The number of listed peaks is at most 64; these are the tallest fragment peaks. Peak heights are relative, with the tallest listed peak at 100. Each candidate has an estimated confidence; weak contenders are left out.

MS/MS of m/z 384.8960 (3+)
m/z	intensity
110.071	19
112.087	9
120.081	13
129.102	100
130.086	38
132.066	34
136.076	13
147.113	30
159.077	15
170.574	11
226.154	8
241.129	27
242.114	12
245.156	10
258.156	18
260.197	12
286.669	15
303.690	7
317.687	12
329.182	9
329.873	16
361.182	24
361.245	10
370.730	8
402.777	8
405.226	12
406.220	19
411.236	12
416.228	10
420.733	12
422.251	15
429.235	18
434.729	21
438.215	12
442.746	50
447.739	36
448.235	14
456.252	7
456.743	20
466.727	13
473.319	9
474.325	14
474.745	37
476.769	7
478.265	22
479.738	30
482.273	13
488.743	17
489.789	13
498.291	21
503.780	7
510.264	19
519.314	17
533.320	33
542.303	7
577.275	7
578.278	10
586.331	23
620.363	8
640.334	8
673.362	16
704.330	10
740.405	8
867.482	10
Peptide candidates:
1. TRFKTGTTLK (0.99)
Modifications: none
Chemical formula: C51H89N15O15
Matched intensity: 30%
Backbone bonds with an ion: 7 of 9
Protein match: C4b-binding protein alpha chain (C4BPA, P04003)
Position in protein: 69-78
Species: Homo sapiens
Stretches of unproven order: T1-R2, G6-T7
Interpreted peaks:
immonium R-NH3 112.09
immonium F 120.08
y1-H2O 129.10
y1-NH3 130.09
y1 147.11
b2-NH3 241.13
b2 258.16
y2 260.20
b5++ 317.69
y3 361.25
b3 405.23
y5 519.31
b4 533.32
y6 620.36

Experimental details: The sample was sourced from Homo sapiens. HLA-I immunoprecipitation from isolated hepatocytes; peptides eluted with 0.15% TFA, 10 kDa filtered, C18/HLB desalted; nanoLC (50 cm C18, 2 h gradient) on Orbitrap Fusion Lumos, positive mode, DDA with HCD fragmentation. Experimental condition: extract: HLA-I bound peptides (immunoprecipitation). Data were acquired on peptides that had not been treated with a protease. MS/MS on Orbitrap Fusion Lumos, fragmentation by HCD.